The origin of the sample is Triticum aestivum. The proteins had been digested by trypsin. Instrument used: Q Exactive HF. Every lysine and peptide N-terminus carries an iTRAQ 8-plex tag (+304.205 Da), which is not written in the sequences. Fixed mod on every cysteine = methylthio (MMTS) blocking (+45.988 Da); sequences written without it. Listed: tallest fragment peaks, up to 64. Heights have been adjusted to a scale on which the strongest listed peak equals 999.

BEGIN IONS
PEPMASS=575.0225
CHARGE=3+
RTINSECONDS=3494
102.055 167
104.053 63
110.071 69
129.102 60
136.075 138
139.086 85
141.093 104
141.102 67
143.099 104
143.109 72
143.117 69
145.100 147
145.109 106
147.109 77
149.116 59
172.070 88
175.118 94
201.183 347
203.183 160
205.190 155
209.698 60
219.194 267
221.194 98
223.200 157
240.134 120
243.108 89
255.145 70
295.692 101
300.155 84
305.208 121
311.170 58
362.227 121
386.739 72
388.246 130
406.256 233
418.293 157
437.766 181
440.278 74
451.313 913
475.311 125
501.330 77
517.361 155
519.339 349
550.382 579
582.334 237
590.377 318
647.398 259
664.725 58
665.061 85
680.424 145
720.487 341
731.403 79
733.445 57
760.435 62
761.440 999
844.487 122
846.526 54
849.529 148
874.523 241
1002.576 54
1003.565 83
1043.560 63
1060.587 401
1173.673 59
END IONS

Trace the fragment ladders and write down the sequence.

Since the precursor at m/z 575.0225 has charge 3+, its neutral mass is 1722.046 Da.

y series, reading in from the C-terminus, initial value water plus a proton (19.018):
y1 451.313: +432.295 = K(+304.21)
y2 550.382: +99.069 = V
y4 720.487: +170.105 = perhaps A + V, or G + L/I (order unknown)
y5 849.529: +129.042 = E
Subtracting the last y ion from MH+: 873.52 = residues left unassigned

Start at 1.007 (a proton) and follow the b series from the N-terminus:
b1 406.256: +405.249 = T with the terminal +304.21
b2 519.339: +113.083 = L/I
b3 590.377: +71.038 = A
b4 647.398: +57.021 = G
b5 761.440: +114.042 = N
b6 874.523: +113.083 = L/I
b7 1003.565: +129.042 = E
b8 1060.587: +57.022 = G
b9 1173.673: +113.086 = L/I
Subtract the last b ion from the whole peptide (MH+, less water): 531.37 = perhaps K(+304.21) + V (order unknown)

We match the spectrum to TIAGNLEGLVK, calculated mass 1722.050 Da. These steps cannot tell L from I.

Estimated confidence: secure
Explained peaks:
imm. E	102.06
internal-GN	172.07
internal-AGN	243.11
internal-LEG	300.16
intact tag	305.21
b1	406.26
y1	451.31
b2-H2O	501.33
b2	519.34
y2	550.38
b3	590.38
b4	647.40
y4	720.49
a5	733.45
b5	761.44
a6	846.53
y5	849.53
b6	874.52
b7	1003.57
b8-NH3	1043.56
b8	1060.59
b9	1173.67